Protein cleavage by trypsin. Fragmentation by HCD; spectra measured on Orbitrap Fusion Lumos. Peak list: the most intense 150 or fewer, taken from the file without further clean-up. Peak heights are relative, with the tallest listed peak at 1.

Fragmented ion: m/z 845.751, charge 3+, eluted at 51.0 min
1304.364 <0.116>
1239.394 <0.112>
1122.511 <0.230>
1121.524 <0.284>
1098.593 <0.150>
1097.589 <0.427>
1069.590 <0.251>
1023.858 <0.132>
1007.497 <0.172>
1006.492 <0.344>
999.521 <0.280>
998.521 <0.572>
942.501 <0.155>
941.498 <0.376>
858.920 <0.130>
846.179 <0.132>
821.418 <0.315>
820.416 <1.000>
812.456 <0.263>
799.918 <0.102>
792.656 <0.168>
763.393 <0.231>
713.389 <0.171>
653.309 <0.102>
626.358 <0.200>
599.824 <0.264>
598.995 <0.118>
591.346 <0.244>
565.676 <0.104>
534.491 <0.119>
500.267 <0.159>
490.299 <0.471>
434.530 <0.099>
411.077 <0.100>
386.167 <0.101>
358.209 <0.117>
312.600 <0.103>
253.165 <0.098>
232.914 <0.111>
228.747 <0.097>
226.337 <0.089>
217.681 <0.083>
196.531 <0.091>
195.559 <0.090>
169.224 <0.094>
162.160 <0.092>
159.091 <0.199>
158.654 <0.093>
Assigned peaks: 159.091 immonium W | 253.165 b(2)-NH3 | 490.299 y(4) | 591.346 y(5) | 599.824 b(11)(2+) | 626.358 b(5) | 713.389 b(6) | 763.393 y(7) | 812.456 b(7) | 820.416 y(8) | 821.418 y(8) iso1 | 941.498 b(8) | 942.501 b(8) iso1 | 998.521 b(9) | 999.521 b(9) iso1 | 1006.492 y(9) | 1007.497 y(9) iso1 | 1069.590 a(10) | 1097.589 b(10) | 1098.593 b(10) iso1 | 1121.524 y(10)
Interpretation: IRNELSVEGVTSEDWGGDTPFVK (very high, 99%)
Mods: none | Theoretical neutral mass: 2534.2289 Da | Explained intensity: 68% | Cleavages seen: 13 of 22 | Precursor neutral mass: 2534.231 Da | Order not shown by the fragments: I1-L5, S12-E13, G17-D18, P20-K23